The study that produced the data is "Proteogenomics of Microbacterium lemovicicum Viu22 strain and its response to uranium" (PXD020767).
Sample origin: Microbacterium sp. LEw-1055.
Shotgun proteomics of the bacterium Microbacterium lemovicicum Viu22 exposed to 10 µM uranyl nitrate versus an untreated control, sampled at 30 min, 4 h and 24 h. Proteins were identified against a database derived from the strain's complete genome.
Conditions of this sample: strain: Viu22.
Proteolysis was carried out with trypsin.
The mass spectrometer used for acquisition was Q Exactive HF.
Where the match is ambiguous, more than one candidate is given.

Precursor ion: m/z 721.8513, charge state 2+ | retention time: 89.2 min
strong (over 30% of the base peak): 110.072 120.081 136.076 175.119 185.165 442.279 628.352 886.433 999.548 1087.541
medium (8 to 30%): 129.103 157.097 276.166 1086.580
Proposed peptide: DGSPSLEEWPGLR (90%)
Elemental formula: C63H95N17O22
Calculated monoisotopic mass: 1441.6838 Da
Precursor error: +3.0 ppm
Explained intensity: 29%
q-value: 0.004
Precursor neutral mass: 1441.688 Da
Order not shown by the fragments: D1-L6, P10-L12
Peak assignments: 175.12 (y(1)), 442.28 (y(4)), 628.35 (y(5)), 886.43 (y(7))